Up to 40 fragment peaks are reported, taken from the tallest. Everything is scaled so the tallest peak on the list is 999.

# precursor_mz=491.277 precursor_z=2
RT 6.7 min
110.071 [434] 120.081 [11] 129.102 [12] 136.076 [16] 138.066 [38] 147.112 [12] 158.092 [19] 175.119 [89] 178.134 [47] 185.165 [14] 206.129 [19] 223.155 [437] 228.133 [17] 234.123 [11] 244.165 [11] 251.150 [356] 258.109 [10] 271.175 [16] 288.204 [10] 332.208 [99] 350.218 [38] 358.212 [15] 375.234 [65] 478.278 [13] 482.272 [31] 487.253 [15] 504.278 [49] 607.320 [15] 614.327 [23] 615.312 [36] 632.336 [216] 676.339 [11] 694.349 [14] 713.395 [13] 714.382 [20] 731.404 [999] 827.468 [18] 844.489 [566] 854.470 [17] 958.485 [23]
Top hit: HLVQESLR
Confidence: almost certain, 99%
Chemical formula: C42H72N14O13; Share of listed intensity explained: 94%; Backbone bonds with an ion: 7 of 7; From protein: Urocanate hydratase (Uroc1, Q8VC12); Location: 377-384; Species: Mus musculus; Precursor neutral mass: 980.539 Da; Stretches of unproven order: none
Annotated peaks: 175.119 y1, 288.204 y2, 375.234 y3, 504.278 y4, 632.336 y5, 731.404 y6, 844.489 y7, 251.150 b2, 350.218 b3, 478.278 b4, 607.320 b5, 694.349 b6, 158.092 y1-NH3, 271.175 y2-NH3, 358.212 y3-NH3, 487.253 y4-NH3, 614.327 y5-H2O, 615.312 y5-NH3, 713.395 y6-H2O, 714.382 y6-NH3, 827.468 y7-NH3, 332.208 b3-H2O, 676.339 b6-H2O, 223.155 a2, 482.272 precursor-H2O++, 228.133 VQ internal, 258.109 QE internal, 110.071 imm(H)

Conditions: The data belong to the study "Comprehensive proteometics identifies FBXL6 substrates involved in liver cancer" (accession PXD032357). The origin of the sample is Mus musculus. Sample details: material: liver tissue; health: tumour-adjacent tissue. Enzyme used for proteolysis: trypsin. MS/MS on Orbitrap Fusion, fragmentation by HCD.